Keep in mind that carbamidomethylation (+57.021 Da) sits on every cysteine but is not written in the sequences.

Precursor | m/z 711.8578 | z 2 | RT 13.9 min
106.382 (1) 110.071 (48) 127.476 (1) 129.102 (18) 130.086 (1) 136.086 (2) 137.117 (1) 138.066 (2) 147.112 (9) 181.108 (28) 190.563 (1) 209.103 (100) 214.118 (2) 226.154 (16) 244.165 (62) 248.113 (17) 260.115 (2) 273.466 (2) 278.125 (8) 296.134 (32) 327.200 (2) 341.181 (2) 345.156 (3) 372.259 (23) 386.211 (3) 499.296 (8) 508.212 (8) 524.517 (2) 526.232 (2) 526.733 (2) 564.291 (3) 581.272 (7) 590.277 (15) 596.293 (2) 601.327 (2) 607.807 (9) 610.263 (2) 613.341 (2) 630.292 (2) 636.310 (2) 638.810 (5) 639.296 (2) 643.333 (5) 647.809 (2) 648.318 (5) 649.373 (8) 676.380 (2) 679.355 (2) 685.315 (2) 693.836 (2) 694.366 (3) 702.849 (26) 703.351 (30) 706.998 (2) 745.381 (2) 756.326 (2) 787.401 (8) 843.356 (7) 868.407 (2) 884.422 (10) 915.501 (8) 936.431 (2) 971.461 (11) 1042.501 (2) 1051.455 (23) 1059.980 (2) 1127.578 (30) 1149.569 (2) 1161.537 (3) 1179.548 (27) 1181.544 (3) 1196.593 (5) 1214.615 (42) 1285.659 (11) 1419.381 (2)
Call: HASPDKWNDKPK 99%
Share of listed intensity explained: 83% | Protein's organism: Homo sapiens | Measured neutral mass: 1421.701 Da | Stretches of unproven order: P4-D5
Identified fragments: 110.071 = immonium H | 129.102 = y1-H2O | 130.086 = y1-NH3 | 147.112 = y1 | 181.108 = a2 | 209.103 = b2 | 226.154 = y2-H2O | 244.165 = y2 | 278.125 = b3-H2O | 296.134 = b3 | 341.181 = int(PDK) | 372.259 = y3 | 508.212 = b5 | 526.232 = b9^2 | 526.733 = b9^2 isotope | 564.291 = y9^2 | 581.272 = b10-H2O^2 | 590.277 = b10^2 | 601.327 = y5 | 607.807 = y10^2 | 630.292 = b11-NH3^2 | 636.310 = b6 | 638.810 = b11^2 | 643.333 = y11^2 | 702.849 = precursor-H2O^2 | 703.351 = precursor-NH3^2 | 756.326 = int(PDKWND) | 787.401 = y6 | 915.501 = y7 | 936.431 = b8 | 1051.455 = b9 | 1127.578 = y9 | 1161.537 = b10-H2O | 1179.548 = b10 | 1196.593 = y10-H2O | 1214.615 = y10 | 1285.659 = y11

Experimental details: Sample: Homo sapiens. Recorded for this sample: extract: whole proteome; method: triplex SILAC (light/medium/heavy), basic reversed-phase fractionation, Q Exactive; silac mix: light lenalidomide 1 uM, medium lenalidomide 10 uM, heavy DMSO; fraction: 13. Proteolytic enzyme: trypsin. Fragmentation technique: HCD.